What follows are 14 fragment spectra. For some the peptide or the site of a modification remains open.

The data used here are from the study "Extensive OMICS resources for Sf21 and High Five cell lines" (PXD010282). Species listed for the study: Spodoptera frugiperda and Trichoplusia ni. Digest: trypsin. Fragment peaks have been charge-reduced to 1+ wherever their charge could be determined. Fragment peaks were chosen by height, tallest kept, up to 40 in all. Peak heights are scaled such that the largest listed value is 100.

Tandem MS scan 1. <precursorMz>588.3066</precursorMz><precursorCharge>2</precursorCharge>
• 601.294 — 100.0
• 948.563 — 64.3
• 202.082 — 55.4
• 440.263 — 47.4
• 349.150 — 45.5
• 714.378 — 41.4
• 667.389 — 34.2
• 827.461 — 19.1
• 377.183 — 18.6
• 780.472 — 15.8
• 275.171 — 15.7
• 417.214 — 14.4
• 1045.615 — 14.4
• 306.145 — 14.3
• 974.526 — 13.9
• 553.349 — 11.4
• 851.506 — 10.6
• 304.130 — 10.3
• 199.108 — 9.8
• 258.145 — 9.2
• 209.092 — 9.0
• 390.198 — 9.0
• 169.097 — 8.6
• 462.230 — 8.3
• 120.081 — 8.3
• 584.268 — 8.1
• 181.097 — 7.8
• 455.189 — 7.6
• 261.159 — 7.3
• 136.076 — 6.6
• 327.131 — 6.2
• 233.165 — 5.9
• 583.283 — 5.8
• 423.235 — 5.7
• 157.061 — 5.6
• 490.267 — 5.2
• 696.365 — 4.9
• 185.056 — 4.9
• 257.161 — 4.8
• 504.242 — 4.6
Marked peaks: 275.17 = y2 | 390.20 = y3 | 504.24 = y4 | 601.29 = y5 | 714.38 = y6 | 827.46 = y7 | 974.53 = y8 | 202.08 = b2 | 349.15 = b3 | 462.23 = b4 | 257.16 = y2-H2O | 258.15 = y2-NH3 | 584.27 = y5-NH3 | 185.06 = b2-NH3 | 233.17 = internal-FL-CO | 261.16 = internal-FL | 327.13 = internal-PNN[+0.9840] | 455.19 = internal-PNN[+0.9840]Q | 120.08 = immonium F
What it could be:
1) SNFLLPNN[+0.9840]QK (0.98)
Modified residues: deamidation on N8
Elemental formula: C52H82N14O17
Theoretical neutral mass: 1174.5982 Da
Matched intensity: 54%

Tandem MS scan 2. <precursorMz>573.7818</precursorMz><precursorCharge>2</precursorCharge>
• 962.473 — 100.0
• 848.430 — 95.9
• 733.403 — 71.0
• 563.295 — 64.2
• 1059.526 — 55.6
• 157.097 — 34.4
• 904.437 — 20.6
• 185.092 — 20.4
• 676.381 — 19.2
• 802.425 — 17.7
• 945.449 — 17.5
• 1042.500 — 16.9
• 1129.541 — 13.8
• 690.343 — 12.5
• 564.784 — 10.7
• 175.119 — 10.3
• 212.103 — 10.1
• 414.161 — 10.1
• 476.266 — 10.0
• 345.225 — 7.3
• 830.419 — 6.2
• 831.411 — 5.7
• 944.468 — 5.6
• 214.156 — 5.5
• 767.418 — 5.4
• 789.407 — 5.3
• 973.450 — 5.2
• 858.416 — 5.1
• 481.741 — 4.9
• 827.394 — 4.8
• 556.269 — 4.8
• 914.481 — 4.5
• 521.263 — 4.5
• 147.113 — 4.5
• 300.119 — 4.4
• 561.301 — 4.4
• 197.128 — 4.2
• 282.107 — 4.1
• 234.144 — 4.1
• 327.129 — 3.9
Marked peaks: 175.12 = y1 | 345.23 = y3 | 476.27 = y4 | 563.30 = y5 | 676.38 = y6 | 733.40 = y7 | 848.43 = y8 | 962.47 = y9 | 481.74 = y9++ | 1059.53 = y10 | 185.09 = b2 | 414.16 = b4 | 830.42 = y8-H2O | 831.41 = y8-NH3 | 944.47 = y9-H2O | 945.45 = y9-NH3 | 1042.50 = y10-NH3 | 521.26 = y10-H2O++ | 282.11 = b3-NH3 | 157.10 = a2 | 212.10 = internal-PN | 327.13 = internal-PNN[+0.9840]
What it could be:
1) SPNN[+0.9840]GISMAVR (0.98)
Modified residues: deamidation on N4
Elemental formula: C46H79N15O17S
Theoretical neutral mass: 1145.5499 Da
Matched intensity: 81%

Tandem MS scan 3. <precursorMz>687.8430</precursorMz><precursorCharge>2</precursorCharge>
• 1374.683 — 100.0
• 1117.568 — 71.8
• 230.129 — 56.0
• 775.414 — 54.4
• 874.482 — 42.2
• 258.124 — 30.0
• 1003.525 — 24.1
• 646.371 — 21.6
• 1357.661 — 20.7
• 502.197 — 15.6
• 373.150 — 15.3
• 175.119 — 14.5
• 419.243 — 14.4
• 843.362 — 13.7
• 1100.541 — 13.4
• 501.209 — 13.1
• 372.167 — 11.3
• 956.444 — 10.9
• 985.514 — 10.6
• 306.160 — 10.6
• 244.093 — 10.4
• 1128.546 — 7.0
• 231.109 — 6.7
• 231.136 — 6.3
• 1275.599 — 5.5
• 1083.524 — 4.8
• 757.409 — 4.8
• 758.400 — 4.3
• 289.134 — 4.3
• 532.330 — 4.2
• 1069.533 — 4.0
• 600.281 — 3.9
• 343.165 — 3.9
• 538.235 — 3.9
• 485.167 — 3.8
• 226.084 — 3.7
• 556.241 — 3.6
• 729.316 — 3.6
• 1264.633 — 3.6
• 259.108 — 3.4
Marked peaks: no ion series assigned
What it could be: no reliable match

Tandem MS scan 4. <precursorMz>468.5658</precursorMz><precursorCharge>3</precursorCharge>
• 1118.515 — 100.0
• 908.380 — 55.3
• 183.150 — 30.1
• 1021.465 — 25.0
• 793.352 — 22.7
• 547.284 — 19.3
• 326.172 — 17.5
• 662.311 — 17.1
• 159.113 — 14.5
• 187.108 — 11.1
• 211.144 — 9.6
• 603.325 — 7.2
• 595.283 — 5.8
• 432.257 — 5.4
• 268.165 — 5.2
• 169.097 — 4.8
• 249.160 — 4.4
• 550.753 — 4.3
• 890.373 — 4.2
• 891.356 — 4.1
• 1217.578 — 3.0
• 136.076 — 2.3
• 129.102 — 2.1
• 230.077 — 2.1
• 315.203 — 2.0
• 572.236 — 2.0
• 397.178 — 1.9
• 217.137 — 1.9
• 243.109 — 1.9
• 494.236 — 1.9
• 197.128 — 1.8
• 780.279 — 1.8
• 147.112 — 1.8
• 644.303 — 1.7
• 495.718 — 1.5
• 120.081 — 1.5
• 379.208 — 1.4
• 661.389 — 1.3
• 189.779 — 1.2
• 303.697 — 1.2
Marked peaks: 147.11 = y1 | 432.26 = y3 | 547.28 = y4 | 662.31 = y5 | 793.35 = y6 | 397.18 = y6++ | 908.38 = y7 | 1021.47 = y8 | 1118.52 = y9 | 1217.58 = y10 | 187.11 = b2 | 129.10 = y1-H2O | 644.30 = y5-H2O | 890.37 = y7-H2O | 891.36 = y7-NH3 | 550.75 = y9-H2O++ | 169.10 = b2-H2O | 268.17 = b3-H2O | 159.11 = a2 | 183.15 = internal-PI-CO | 197.13 = internal-VP | 211.14 = internal-PI | 326.17 = internal-PID | 572.24 = internal-PIDMN[+0.9840]
What it could be:
1) VSVPIDMN[+0.9840]DREK (0.99)
Modified residues: deamidation on N8
Elemental formula: C58H98N16O22S
Theoretical neutral mass: 1402.6762 Da
Matched intensity: 90%

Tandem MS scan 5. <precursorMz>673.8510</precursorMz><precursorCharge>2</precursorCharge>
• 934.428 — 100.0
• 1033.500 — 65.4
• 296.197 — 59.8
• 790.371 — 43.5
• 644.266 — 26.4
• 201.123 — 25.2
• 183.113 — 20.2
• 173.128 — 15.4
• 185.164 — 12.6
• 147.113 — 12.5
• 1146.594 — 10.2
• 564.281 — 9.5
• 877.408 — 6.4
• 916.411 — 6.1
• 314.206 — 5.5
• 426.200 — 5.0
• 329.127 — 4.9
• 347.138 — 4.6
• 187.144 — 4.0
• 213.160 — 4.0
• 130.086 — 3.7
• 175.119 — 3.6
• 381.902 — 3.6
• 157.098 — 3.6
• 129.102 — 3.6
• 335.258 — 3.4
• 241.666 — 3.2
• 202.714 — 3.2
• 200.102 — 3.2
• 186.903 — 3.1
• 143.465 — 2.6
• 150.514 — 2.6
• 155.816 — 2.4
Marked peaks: 147.11 = y1 | 564.28 = y4 | 790.37 = y6 | 877.41 = y7 | 934.43 = y8 | 1033.50 = y9 | 1146.59 = y10 | 201.12 = b2 | 314.21 = b3 | 129.10 = y1-H2O | 130.09 = y1-NH3 | 916.41 = y8-H2O | 183.11 = b2-H2O | 296.20 = b3-H2O | 173.13 = a2 | 157.10 = internal-VG | 185.16 = internal-IV-CO | 200.10 = internal-AQ | 213.16 = internal-IV | 347.14 = internal-QW[+31.9898] | 426.20 = internal-PEAQ | 644.27 = internal-PEAQW[+31.9898]
What it could be:
1) VTIVGSPEAQW[+31.9898]K (0.85)
2) none of these (0.15)
Modified residues: dioxidation on W11
Elemental formula: C60H95N15O20
Theoretical neutral mass: 1345.6878 Da
Matched intensity: 92%

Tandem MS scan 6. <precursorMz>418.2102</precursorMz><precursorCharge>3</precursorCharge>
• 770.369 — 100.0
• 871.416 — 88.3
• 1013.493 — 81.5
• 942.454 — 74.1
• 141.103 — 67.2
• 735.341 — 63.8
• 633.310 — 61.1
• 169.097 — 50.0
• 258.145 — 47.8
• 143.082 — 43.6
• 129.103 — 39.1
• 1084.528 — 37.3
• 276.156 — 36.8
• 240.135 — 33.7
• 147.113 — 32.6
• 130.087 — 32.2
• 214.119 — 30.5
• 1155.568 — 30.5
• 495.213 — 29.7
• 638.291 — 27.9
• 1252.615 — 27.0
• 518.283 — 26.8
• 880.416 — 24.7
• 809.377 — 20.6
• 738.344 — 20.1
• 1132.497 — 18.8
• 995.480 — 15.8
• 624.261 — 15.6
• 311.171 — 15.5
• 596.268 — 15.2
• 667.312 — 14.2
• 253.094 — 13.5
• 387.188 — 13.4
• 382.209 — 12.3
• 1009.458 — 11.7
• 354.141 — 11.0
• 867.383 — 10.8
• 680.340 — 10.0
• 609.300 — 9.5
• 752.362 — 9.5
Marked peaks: 147.11 = y1 | 276.16 = y2 | 518.28 = y4 | 633.31 = y5 | 770.37 = y6 | 871.42 = y7 | 942.45 = y8 | 1013.49 = y9 | 1084.53 = y10 | 1155.57 = y11 | 169.10 = b2 | 240.14 = b3 | 311.17 = b4 | 382.21 = b5 | 735.34 = b8 | 129.10 = y1-H2O | 130.09 = y1-NH3 | 258.15 = y2-H2O | 387.19 = y3-H2O | 752.36 = y6-H2O | 995.48 = y9-H2O | 141.10 = a2 | 1252.62 = precursor | 143.08 = internal-AA | 214.12 = internal-AAA | 253.09 = internal-HD | 354.14 = internal-THD
What it could be:
1) PAAAATHDLEEK (0.99)
Modified residues: none
Elemental formula: C53H85N15O20
Theoretical neutral mass: 1251.6095 Da
Matched intensity: 83%
Specificity: one end was not made by the enzyme

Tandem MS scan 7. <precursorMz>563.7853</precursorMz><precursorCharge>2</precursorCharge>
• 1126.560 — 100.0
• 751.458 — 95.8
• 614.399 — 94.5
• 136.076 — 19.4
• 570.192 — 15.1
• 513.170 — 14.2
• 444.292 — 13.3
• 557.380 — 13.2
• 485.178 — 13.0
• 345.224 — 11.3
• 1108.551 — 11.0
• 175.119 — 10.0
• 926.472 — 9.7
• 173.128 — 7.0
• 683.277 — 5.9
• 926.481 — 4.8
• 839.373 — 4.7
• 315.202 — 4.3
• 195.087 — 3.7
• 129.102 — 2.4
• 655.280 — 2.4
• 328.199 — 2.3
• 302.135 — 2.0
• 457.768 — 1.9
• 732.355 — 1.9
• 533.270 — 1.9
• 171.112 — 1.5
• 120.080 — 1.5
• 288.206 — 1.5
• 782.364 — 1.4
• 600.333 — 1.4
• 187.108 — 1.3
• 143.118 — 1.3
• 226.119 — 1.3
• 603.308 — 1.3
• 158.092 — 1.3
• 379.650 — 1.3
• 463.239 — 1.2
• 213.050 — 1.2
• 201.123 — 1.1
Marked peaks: 175.12 = y1 | 288.21 = y2 | 345.22 = y3 | 444.29 = y4 | 557.38 = y5 | 614.40 = y6 | 751.46 = y7 | 457.77 = y8++ | 213.05 = b2 | 513.17 = b4 | 570.19 = b5 | 683.28 = b6 | 839.37 = b8 | 158.09 = y1-NH3 | 328.20 = y3-NH3 | 485.18 = a4 | 655.28 = a6 | 1126.56 = precursor | 143.12 = internal-GL-CO | 171.11 = internal-GL | 195.09 = internal-HG | 136.08 = immonium Y
What it could be:
1) DN[-17.0265]YHGLVGIR (0.75)
2) none of these (0.25)

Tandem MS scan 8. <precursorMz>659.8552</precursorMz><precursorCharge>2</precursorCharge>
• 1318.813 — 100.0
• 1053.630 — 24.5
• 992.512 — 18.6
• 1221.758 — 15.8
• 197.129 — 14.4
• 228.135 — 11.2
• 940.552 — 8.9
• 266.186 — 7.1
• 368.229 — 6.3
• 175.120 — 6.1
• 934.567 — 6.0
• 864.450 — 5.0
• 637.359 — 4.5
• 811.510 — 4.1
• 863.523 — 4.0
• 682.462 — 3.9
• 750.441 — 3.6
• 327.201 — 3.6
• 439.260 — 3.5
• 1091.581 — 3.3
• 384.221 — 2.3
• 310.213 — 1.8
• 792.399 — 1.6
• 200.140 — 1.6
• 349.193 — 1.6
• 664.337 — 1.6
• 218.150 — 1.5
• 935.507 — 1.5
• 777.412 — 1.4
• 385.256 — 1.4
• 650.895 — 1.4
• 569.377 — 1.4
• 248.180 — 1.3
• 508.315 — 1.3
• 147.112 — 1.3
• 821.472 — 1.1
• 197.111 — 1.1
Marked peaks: 147.11 = y1 | 218.15 = y2 | 349.19 = y3 | 664.34 = y6 | 777.41 = y7 | 864.45 = y8 | 992.51 = y10 | 1091.58 = y11 | 228.14 = b2 | 327.20 = b3 | 384.22 = b4 | 637.36 = b7-H2O | 200.14 = a2
What it could be:
1) [+43.0058]-AIVGASLSDIMAK (0.85)
2) none of these (0.15)
Modified residues: carbamylation on the N-terminus
Elemental formula: C56H99N15O19S
Theoretical neutral mass: 1317.6962 Da
Matched intensity: 21%

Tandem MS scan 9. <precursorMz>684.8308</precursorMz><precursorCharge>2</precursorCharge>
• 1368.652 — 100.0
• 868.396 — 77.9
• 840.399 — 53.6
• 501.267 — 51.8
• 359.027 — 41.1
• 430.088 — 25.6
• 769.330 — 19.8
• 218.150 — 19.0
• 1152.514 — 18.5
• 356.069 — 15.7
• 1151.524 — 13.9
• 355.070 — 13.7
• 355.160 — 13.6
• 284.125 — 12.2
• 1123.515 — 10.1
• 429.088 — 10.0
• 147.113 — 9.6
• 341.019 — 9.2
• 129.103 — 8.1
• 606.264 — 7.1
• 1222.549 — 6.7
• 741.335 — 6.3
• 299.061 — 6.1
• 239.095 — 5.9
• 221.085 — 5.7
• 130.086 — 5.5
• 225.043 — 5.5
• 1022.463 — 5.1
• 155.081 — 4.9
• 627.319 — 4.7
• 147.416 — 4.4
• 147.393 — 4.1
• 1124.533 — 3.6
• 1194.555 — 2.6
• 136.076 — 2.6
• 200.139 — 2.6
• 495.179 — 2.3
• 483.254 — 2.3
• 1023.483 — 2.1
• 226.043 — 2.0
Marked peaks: 147.11 = y1 | 218.15 = y2 | 501.27 = y5 | 627.32 = y11++ | 606.26 = b5 | 769.33 = b6 | 868.40 = b7 | 1022.46 = b9 | 1151.52 = b10 | 1222.55 = b11 | 129.10 = y1-H2O | 130.09 = y1-NH3 | 200.14 = y2-H2O | 483.25 = y5-H2O | 1023.48 = y9-NH3 | 741.34 = a6 | 840.40 = a7 | 1123.52 = a10 | 1194.56 = a11 | 1368.65 = precursor | 284.13 = internal-PGE | 355.16 = internal-PGEA | 136.08 = immonium Y
What it could be:
1) N[+0.9840]RGNYYVPGEAK (0.95)
Modified residues: deamidation on N1
Elemental formula: C60H89N17O20
Theoretical neutral mass: 1367.6470 Da
Matched intensity: 71%

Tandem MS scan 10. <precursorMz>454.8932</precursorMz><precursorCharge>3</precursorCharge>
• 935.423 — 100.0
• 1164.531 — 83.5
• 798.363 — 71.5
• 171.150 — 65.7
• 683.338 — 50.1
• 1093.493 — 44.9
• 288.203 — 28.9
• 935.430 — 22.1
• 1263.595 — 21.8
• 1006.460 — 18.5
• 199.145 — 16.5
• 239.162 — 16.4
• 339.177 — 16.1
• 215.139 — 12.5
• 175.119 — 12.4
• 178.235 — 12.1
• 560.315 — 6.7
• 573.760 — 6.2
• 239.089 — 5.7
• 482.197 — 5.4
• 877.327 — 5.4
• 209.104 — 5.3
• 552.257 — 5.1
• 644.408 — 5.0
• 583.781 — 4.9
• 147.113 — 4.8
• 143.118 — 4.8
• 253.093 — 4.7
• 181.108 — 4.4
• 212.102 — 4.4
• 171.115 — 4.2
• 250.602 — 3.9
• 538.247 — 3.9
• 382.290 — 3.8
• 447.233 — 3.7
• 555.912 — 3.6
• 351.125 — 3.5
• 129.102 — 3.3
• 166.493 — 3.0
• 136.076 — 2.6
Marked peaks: no ion series assigned
What it could be: not identified

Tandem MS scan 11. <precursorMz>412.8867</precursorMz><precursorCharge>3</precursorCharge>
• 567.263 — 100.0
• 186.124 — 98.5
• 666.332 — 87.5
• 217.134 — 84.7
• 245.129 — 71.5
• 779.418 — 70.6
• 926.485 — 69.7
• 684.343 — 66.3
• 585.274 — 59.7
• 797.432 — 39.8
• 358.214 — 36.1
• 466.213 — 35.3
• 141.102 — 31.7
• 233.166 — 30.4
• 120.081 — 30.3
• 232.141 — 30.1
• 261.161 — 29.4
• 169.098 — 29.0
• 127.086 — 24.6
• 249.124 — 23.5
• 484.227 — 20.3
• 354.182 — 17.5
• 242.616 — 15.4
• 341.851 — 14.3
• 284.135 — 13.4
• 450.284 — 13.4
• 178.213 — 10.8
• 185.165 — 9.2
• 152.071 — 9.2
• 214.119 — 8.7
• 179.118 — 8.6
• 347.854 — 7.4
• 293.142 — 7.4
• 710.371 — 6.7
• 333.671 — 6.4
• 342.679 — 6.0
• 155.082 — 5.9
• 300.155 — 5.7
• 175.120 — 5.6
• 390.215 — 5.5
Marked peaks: no ion series assigned
What it could be: not identified

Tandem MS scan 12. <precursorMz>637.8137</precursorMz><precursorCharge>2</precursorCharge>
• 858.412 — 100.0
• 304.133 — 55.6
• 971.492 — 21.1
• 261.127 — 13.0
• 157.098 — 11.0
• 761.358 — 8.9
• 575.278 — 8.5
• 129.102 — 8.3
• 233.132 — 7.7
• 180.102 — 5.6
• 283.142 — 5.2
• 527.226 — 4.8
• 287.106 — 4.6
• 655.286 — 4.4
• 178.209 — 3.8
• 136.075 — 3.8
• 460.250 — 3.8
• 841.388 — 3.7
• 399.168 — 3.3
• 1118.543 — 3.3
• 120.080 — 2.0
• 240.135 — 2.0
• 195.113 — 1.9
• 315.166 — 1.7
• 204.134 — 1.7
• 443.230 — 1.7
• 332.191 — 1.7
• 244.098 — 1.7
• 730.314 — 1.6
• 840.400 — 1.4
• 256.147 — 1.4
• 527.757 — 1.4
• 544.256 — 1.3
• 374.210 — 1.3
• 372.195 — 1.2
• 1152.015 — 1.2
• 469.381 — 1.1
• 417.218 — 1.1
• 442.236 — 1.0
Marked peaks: 204.13 = y2 | 332.19 = y3 | 460.25 = y4 | 575.28 = y5 | 761.36 = y6 | 858.41 = y7 | 971.49 = y8 | 1118.54 = y9 | 157.10 = b1 | 304.13 = b2 | 417.22 = b3 | 315.17 = y3-NH3 | 443.23 = y4-NH3 | 840.40 = y7-H2O | 841.39 = y7-NH3 | 240.14 = b2-CH4SO | 129.10 = a1 | 233.13 = internal-M[+15.9949]L-CO | 261.13 = internal-M[+15.9949]L | 399.17 = internal-PWD | 527.23 = internal-PWDQ | 544.26 = internal-M[+15.9949]LPW | 655.29 = internal-PWDQQ
What it could be:
1) [+43.0058]-IM[+15.9949]LPWDQQGK (0.85)
2) none of these (0.15)
Modified residues: carbamylation on the N-terminus and oxidation on M2
Elemental formula: C56H87N15O17S
Theoretical neutral mass: 1273.6125 Da
Matched intensity: 87%

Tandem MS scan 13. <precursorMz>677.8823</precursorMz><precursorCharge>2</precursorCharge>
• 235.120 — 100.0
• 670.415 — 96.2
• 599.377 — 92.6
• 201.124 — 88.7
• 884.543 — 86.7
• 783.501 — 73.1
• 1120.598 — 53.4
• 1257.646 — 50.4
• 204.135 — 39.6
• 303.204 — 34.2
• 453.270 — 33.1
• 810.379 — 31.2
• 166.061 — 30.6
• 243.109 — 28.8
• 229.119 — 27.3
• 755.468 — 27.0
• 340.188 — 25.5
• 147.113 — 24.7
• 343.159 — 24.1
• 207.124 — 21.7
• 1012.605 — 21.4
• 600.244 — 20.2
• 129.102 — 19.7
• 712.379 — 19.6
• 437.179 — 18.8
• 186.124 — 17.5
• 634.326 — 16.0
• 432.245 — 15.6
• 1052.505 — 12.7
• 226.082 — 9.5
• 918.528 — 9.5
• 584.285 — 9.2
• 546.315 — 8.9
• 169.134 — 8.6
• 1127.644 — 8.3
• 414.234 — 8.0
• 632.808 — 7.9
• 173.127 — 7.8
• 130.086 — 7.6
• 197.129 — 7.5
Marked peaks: 147.11 = y1 | 599.38 = y5 | 670.42 = y6 | 783.50 = y7 | 884.54 = y8 | 1012.61 = y9 | 229.12 = b2 | 343.16 = b3 | 129.10 = y1-H2O | 130.09 = y1-NH3 | 201.12 = a2 | 243.11 = internal-NQ | 340.19 = internal-PEL | 414.23 = internal-QTIA | 453.27 = internal-PELL
What it could be:
1) N[+0.9840]INQTIAPELLK (0.95)
Modified residues: deamidation on N1
Elemental formula: C60H103N15O20
Theoretical neutral mass: 1353.7504 Da
Matched intensity: 53%

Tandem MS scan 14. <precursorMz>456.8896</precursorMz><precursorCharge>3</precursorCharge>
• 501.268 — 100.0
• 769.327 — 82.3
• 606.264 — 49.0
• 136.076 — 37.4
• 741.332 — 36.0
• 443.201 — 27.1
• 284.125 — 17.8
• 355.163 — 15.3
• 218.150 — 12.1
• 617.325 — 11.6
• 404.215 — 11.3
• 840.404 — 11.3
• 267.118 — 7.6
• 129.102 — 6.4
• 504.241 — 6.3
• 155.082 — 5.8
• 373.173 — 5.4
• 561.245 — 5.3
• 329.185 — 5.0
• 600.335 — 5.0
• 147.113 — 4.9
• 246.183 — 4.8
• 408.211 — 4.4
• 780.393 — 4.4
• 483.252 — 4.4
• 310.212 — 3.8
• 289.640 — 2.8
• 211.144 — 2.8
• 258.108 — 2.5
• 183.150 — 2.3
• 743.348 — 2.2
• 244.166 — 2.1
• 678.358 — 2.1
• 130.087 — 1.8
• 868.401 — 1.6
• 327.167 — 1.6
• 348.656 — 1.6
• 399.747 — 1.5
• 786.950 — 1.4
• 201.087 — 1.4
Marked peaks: 147.11 = y1 | 218.15 = y2 | 404.22 = y4 | 501.27 = y5 | 600.34 = y6 | 443.20 = b4 | 606.26 = b5 | 769.33 = b6 | 868.40 = b7 | 129.10 = y1-H2O | 130.09 = y1-NH3 | 329.19 = y3-H2O | 483.25 = y5-H2O | 741.33 = a6 | 840.40 = a7 | 155.08 = internal-PG | 201.09 = internal-EA | 258.11 = internal-GEA | 284.13 = internal-PGE | 355.16 = internal-PGEA | 136.08 = immonium Y
What it could be:
1) N[+0.9840]RGNYYVPGEAK (0.60)
2) NRGN[+0.9840]YYVPGEAK (0.40)
The fragments leave the site open.